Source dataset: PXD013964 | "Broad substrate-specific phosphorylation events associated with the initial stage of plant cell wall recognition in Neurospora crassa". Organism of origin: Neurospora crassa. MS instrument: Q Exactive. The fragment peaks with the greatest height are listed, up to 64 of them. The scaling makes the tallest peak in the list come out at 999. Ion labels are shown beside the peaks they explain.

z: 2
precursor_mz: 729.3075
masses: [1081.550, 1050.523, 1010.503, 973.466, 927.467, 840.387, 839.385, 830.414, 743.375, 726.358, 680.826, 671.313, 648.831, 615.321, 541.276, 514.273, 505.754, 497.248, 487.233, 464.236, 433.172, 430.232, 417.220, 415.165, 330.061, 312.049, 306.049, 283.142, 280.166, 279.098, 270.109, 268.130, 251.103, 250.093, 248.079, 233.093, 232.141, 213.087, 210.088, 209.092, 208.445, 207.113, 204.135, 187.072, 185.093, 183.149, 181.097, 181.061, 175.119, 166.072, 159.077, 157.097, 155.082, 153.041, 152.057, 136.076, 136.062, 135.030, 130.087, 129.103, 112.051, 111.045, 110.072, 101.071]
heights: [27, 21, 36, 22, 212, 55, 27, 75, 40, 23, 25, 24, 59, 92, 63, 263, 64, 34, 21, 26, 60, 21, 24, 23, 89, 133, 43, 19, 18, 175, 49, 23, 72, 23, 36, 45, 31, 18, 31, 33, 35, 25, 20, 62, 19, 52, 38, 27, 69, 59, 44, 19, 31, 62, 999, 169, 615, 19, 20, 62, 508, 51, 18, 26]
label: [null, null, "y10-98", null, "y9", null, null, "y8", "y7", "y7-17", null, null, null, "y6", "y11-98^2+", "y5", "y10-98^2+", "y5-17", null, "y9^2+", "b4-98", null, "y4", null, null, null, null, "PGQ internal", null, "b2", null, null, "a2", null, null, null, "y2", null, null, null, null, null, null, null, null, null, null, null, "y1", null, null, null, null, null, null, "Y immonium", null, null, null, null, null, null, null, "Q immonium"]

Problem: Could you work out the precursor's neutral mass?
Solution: The calculation (m/z − 1.00728) × 2 returns 1456.600 Da.

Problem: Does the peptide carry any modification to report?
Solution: Yes, the peptide is modified: phosphorylation on T4.

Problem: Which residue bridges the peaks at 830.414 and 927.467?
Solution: The distance between the peaks is 97.053, which fits the residue mass of proline (P), 97.053.

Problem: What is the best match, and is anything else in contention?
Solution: YDAT[Phospho]PSQTPGQGR
Probability: 0.99

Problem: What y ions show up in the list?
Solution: y1, y2, y4, y5, y6, y7, y8 and y9.